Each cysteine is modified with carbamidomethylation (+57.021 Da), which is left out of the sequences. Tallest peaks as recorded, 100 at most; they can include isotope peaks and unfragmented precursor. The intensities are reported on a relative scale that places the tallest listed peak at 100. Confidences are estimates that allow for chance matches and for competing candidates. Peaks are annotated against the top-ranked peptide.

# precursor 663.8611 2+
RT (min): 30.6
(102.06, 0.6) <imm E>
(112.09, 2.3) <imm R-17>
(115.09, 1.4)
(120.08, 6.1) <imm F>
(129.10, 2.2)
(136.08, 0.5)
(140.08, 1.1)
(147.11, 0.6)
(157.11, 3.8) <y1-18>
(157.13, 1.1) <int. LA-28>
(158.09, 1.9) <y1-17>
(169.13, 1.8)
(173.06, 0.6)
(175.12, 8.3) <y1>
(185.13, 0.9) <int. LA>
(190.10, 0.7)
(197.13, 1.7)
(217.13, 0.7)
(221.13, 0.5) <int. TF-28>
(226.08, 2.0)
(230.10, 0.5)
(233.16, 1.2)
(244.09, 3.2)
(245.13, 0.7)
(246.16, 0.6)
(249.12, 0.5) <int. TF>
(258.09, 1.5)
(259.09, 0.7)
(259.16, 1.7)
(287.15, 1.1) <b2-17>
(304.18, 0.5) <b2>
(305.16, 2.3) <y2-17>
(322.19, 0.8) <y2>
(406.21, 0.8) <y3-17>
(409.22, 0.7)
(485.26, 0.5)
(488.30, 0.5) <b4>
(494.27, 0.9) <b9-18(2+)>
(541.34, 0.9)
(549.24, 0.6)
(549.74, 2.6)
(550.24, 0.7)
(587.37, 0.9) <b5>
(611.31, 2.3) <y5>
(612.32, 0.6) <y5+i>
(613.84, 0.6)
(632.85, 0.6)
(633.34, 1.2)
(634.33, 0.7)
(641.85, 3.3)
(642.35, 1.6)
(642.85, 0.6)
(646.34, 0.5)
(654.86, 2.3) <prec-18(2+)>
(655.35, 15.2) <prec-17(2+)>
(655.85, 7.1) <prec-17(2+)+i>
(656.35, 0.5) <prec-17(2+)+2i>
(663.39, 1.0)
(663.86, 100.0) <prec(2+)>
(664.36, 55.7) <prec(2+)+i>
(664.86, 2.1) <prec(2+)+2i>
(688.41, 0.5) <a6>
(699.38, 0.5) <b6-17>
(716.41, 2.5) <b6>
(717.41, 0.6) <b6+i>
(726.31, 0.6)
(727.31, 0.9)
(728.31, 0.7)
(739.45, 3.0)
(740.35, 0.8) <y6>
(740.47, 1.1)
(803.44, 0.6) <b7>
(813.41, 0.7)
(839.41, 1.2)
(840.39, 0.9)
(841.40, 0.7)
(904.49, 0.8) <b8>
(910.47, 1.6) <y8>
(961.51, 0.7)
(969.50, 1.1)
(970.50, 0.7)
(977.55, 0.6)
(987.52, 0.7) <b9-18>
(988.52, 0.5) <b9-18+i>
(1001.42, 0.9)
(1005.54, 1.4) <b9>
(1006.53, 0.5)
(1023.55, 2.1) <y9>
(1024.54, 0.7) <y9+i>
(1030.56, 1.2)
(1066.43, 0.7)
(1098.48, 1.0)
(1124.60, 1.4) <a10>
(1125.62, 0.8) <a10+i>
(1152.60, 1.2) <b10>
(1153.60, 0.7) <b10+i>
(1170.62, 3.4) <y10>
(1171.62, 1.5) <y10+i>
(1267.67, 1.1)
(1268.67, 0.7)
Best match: RFLAVESTTFR
Estimated confidence: very high
Lower-ranked matches: n/a
Mods: none | Monoisotopic mass: 1325.7092 Da | Protein: Porin (MXAN_3553, Q1D6H7) | Position in protein: 412-422 | Species: Myxococcus xanthus

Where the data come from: Organism(s): Myxococcus xanthus DK 1622. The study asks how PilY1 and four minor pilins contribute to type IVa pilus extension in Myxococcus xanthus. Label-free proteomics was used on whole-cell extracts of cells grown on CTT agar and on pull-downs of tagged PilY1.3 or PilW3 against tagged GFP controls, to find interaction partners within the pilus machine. Sample conditions: strain: DK1622 derivative. Enzyme: trypsin. Mass spectrometer used: Q Exactive.